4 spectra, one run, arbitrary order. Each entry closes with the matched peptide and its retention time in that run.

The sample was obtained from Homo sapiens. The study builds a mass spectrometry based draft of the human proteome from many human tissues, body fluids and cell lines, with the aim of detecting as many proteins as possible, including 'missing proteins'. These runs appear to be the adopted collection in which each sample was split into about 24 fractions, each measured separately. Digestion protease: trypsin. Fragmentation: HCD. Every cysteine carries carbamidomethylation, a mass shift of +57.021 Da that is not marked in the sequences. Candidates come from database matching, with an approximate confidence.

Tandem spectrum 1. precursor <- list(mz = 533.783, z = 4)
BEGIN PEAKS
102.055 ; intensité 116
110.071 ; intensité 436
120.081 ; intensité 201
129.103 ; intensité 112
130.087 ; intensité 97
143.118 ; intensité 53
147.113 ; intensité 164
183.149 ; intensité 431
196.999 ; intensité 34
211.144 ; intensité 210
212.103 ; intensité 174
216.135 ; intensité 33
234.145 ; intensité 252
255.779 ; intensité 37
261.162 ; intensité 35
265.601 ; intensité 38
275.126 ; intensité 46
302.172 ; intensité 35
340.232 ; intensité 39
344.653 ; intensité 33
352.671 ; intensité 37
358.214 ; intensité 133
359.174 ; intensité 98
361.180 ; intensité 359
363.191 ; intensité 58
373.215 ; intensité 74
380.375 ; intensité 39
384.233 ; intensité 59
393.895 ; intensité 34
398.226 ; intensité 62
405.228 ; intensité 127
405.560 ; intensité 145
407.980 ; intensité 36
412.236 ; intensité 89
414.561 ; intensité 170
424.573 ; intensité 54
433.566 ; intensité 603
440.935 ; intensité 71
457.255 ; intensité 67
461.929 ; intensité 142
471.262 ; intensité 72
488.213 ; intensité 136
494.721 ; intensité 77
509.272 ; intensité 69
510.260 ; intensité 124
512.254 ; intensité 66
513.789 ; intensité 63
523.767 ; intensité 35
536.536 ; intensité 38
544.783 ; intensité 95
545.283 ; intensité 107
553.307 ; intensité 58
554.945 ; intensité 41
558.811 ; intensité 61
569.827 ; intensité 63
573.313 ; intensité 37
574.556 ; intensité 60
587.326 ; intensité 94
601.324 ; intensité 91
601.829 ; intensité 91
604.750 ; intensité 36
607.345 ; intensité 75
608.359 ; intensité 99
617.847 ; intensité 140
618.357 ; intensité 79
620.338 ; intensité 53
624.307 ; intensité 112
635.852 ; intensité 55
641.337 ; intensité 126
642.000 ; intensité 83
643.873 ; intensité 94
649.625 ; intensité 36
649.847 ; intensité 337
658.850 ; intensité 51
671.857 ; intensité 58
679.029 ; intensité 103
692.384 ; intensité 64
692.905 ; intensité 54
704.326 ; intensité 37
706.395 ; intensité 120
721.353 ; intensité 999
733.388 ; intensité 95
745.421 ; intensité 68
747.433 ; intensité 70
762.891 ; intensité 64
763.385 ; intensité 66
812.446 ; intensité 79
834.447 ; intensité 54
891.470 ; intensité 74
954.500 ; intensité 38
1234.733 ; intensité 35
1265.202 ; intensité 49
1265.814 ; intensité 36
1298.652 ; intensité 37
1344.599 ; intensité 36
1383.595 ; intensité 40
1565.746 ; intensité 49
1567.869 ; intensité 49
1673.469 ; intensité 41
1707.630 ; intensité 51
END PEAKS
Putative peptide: PLFLHHVIM(ox)HGIPNFESK
Conf.: confident
Close rivals: none found
Interpreted peaks:
mz,ion
102.055,imm(E)
110.071,imm(H)
120.081,imm(F)
129.103,y_1-H2O
130.087,y_1-NH3
147.113,y_1
183.149,a_2
211.144,b_2
212.103,PN internal
216.135,y_2-H2O
234.145,y_2
261.162,LF internal
275.126,HH internal
352.671,y_6-NH3++
358.214,b_3
359.174,PNF internal
361.180,y_6++
363.191,y_3
373.215,b_6++
405.228,HGIP internal
414.561,b_10+++
433.566,b_11+++
471.262,b_12+++
510.260,y_4
608.359,b_5
624.307,y_5
641.337,y_16+++
649.847,b_11++
679.029,y_17+++
704.326,y_6-NH3
706.395,b_12++
721.353,y_6
745.421,b_6
762.891,y_13++
834.447,y_7
891.470,y_8
Elution time: 41.8 minutes

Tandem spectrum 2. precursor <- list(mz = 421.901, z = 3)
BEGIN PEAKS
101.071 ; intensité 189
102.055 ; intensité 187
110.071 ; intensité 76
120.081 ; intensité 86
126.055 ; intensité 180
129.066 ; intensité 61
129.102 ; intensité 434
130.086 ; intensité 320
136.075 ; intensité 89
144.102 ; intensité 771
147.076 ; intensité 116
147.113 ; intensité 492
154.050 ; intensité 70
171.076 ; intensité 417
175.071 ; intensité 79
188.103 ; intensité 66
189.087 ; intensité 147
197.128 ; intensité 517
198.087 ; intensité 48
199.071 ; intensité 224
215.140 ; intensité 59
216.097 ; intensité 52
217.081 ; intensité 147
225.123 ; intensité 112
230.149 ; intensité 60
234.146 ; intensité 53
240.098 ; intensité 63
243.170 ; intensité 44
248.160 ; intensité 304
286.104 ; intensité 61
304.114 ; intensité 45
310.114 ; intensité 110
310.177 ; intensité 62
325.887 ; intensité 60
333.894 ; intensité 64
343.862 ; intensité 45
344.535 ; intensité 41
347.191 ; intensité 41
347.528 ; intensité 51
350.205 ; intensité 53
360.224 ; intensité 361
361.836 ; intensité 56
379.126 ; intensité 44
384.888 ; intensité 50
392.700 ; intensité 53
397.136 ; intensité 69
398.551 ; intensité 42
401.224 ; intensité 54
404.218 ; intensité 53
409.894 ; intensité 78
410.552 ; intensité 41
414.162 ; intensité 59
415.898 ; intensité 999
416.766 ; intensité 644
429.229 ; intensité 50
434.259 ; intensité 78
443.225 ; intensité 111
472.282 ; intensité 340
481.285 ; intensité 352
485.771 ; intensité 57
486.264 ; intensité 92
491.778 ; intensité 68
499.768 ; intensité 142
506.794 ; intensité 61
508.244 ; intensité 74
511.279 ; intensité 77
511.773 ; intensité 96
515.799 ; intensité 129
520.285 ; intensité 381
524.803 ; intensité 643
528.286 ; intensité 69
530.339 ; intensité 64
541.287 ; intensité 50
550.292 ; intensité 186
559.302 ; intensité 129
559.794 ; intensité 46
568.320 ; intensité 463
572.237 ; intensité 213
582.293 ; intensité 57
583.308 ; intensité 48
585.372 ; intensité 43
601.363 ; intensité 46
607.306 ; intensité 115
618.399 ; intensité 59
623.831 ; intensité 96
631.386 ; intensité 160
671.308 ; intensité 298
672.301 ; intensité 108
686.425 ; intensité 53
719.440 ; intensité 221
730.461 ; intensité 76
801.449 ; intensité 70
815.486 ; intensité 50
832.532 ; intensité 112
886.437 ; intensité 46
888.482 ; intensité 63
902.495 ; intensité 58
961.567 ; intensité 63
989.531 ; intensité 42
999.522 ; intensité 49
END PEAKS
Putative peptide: QSSEITRTITK
Conf.: confident
Close rivals: none found
Interpreted peaks:
mz,ion
101.071,a_1
102.055,imm(E)
129.102,y_1-H2O
130.086,y_1-NH3
147.076,SS-CO internal
147.113,y_1
175.071,SS internal
188.103,a_2
189.087,SE-CO internal
197.128,IT-H2O internal
198.087,b_2-H2O
199.071,b_2-NH3
215.140,IT internal
216.097,b_2
217.081,SE internal
230.149,y_2-H2O
248.160,y_2
286.104,b_3-NH3
304.114,SSE internal
350.205,y_9+++
360.224,y_6++
392.700,b_7-H2O++
414.162,b_4-H2O
415.898,p-H2O+++
416.766,y_7++
443.225,b_8-H2O++
472.282,y_8-H2O++
481.285,y_8++
499.768,b_9-H2O++
515.799,y_9-H2O++
524.803,y_9++
550.292,b_10-H2O++
568.320,y_10++
601.363,y_5-NH3
618.399,y_5
719.440,y_6
832.532,y_7
961.567,y_8
Elution time: 20.3 minutes

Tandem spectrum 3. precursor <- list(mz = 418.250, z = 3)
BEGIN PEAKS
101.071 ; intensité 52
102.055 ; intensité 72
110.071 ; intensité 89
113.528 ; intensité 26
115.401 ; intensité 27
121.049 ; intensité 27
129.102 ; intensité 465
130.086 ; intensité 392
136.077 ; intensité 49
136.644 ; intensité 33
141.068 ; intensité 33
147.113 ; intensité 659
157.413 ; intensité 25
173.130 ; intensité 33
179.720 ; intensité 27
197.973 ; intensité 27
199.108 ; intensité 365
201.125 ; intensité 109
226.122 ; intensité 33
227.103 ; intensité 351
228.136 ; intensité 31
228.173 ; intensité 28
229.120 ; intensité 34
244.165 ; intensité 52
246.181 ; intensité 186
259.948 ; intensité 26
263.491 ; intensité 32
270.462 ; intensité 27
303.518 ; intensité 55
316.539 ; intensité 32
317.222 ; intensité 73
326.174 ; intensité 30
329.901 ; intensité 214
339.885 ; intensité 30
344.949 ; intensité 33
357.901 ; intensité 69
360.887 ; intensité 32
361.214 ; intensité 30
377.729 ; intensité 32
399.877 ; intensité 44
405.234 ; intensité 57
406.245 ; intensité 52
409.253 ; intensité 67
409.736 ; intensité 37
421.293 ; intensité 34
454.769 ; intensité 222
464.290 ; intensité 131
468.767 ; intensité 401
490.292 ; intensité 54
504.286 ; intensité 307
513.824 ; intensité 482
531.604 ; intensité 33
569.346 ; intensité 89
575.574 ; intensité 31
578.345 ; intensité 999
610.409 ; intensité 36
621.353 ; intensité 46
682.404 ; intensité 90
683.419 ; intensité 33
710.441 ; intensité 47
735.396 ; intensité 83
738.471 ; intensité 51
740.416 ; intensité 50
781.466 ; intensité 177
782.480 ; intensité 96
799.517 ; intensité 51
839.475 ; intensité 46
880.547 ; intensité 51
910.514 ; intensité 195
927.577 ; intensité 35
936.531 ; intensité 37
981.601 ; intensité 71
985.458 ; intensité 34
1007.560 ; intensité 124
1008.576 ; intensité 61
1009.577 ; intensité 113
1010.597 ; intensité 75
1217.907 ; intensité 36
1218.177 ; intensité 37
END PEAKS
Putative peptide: PEVQVRQVAVK
Conf.: confident
Close rivals: none found
Interpreted peaks:
mz,ion
101.071,imm(Q)
102.055,imm(E)
129.102,y_1-H2O
130.086,y_1-NH3
147.113,y_1
199.108,a_2
201.125,EV-CO internal
227.103,b_2
228.136,VQ internal
228.173,y_2-H2O
229.120,EV internal
246.181,y_2
317.222,y_3
326.174,b_3
464.290,y_8++
468.767,b_8++
504.286,b_9++
513.824,y_9++
569.346,y_10-H2O++
578.345,y_10++
683.419,y_6-NH3
782.480,y_7-NH3
799.517,y_7
927.577,y_8
936.531,b_8
1007.560,b_9
Elution time: 23.5 minutes

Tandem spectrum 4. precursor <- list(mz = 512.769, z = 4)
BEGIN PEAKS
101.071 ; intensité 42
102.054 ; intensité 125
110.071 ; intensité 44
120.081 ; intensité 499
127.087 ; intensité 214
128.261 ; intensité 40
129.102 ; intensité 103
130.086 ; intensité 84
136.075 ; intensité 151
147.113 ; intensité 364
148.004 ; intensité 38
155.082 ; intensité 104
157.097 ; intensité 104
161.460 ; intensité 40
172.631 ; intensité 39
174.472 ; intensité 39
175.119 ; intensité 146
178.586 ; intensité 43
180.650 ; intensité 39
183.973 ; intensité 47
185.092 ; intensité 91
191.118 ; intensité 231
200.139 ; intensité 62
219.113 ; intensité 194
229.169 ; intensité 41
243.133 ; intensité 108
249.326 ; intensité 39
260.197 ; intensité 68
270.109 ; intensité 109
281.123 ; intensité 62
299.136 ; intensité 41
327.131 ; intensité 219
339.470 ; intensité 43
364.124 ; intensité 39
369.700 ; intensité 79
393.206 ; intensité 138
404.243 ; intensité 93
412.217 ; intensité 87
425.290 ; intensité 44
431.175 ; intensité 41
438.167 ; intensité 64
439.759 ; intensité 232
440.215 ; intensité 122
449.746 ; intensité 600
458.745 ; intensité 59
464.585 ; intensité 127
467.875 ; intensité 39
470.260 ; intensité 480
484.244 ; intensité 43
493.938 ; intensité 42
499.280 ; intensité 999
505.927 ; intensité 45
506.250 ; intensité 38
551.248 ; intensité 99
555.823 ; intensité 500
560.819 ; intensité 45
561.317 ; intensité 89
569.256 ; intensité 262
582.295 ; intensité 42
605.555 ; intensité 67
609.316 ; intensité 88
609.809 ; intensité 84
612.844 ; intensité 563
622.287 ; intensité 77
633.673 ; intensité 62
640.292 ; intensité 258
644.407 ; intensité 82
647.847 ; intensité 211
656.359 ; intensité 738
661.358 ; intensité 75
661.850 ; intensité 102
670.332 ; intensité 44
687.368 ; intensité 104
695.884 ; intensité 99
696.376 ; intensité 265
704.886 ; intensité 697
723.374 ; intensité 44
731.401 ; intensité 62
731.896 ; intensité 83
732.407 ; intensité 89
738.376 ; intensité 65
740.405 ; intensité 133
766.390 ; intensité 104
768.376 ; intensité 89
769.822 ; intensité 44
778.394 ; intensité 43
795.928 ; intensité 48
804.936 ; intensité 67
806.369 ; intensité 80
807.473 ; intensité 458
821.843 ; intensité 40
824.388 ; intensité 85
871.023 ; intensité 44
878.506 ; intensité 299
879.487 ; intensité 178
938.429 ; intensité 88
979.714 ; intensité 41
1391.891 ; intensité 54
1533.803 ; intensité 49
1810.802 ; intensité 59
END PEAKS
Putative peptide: GPGDLEAPSNLVISERTHR
Conf.: confident
Close rivals: none found
Interpreted peaks:
mz,ion
102.054,imm(E)
110.071,imm(H)
127.087,a_2
155.082,b_2
157.097,PS-CO internal
175.119,y_1
185.092,PS internal
243.133,LE internal
270.109,PGD internal
299.136,a_4
327.131,b_4
393.206,y_6++
412.217,a_5
440.215,b_5
449.746,y_7++
470.260,y_12+++
493.938,y_13+++
499.280,y_8++
551.248,b_6-H2O
555.823,y_9++
569.256,b_6
612.844,y_10++
622.287,b_7-H2O
640.292,b_7
647.847,y_11-NH3++
656.359,y_11++
695.884,y_12-H2O++
696.376,y_12-NH3++
704.886,y_12++
731.401,y_13-H2O++
731.896,y_13-NH3++
740.405,y_13++
768.376,y_6-NH3
795.928,y_14-H2O++
806.369,b_9-H2O
938.429,b_10
Elution time: 33.4 minutes